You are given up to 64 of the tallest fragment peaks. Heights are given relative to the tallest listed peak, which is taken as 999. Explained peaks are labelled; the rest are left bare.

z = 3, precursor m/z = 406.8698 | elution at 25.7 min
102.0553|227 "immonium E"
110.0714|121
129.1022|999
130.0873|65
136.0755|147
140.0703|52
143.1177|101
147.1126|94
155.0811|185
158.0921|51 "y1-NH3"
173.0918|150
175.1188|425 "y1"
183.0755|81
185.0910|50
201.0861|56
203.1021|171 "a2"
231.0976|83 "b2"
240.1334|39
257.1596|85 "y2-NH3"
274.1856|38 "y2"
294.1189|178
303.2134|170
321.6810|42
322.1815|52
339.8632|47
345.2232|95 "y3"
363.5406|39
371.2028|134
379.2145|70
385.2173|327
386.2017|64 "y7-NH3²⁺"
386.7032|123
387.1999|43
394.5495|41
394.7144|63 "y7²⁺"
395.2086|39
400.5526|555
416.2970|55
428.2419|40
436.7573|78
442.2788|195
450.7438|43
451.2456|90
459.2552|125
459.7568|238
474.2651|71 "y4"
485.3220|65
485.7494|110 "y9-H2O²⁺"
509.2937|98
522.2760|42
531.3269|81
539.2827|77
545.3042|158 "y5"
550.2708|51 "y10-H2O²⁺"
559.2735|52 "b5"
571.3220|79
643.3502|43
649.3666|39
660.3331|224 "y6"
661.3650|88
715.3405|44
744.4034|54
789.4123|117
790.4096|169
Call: TEEAKDAEAVR
How sure: near certain
Alternatives: -
Molecular formula: C49H83N15O21
Precursor error: -1.0 ppm
Backbone bonds with an ion: 8 of 10
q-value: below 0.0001
From protein: 4-hydroxybenzoate polyprenyltransferase, mitochondrial (Coq2, Q66JT7)
Protein's organism: Mus musculus
Order taken from the database: T1-E2, E3-A4

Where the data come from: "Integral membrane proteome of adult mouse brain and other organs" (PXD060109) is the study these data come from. The sample originates from Mus musculus. Sample details: genotype: wild type; material: heart; extract: integral membrane fraction (carbonate-extracted); time: adult. Enzyme used for proteolysis: trypsin.